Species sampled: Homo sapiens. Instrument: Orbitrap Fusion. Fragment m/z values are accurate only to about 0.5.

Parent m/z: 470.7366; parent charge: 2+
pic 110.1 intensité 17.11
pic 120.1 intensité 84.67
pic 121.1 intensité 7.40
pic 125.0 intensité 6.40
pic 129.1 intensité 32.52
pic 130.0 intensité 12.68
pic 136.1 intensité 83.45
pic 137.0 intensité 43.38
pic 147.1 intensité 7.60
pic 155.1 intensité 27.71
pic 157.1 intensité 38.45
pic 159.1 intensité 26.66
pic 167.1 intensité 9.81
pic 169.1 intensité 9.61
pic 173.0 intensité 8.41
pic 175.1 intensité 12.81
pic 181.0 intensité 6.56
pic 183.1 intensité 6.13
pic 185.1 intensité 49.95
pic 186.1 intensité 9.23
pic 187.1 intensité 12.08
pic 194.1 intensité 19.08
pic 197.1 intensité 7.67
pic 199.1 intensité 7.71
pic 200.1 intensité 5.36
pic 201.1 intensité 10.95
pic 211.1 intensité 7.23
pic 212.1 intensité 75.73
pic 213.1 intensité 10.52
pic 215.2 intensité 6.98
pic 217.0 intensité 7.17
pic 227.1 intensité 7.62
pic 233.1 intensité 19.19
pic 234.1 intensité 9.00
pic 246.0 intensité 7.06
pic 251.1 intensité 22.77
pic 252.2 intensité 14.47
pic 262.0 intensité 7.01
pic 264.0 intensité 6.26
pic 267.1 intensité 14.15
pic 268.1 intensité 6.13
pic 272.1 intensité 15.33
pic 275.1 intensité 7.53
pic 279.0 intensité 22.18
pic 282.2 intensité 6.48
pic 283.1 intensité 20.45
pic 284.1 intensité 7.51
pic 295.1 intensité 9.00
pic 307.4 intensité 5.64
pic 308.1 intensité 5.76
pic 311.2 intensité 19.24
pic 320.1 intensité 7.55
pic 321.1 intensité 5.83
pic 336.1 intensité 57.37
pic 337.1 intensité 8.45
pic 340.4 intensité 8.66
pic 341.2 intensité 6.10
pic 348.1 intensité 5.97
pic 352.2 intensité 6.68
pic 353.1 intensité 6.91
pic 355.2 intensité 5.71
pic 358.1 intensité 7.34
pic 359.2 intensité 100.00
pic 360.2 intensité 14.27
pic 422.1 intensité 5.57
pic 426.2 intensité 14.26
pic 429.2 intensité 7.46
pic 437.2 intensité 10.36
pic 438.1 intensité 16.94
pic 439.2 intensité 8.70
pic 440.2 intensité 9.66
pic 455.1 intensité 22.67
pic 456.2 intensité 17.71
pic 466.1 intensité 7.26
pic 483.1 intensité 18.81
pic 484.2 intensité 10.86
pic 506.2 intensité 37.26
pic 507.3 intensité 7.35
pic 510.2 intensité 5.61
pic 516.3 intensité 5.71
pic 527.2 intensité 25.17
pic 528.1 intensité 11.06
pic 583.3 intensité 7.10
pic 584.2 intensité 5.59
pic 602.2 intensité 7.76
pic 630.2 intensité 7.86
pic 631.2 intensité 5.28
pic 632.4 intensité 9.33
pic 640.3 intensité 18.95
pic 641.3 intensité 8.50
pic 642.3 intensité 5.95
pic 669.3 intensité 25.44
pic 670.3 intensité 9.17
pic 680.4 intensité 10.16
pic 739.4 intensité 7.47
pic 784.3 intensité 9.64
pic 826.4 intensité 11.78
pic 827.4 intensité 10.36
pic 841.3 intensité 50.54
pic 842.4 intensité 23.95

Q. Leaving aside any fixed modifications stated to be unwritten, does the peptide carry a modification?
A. Yes, the peptide carries a heavy SILAC label on K8.

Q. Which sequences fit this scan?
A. VGDYFFGK(+8.01)
Est. probability: 99%

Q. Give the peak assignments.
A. 120.1 = Imm-F, 129.1 = a2, 136.1 = Imm-Y, 155.1 = y1, 157.1 = b2, 194.1 = y2-H2O, 212.1 = y2, 272.1 = b3, 341.2 = y3-H2O, 359.2 = y3, 360.2 = y3 M+1, 506.2 = y4, 507.3 = y4 M+1, 669.3 = y5, 670.3 = y5 M+1, 784.3 = y6, 841.3 = y7, 842.4 = y7 M+1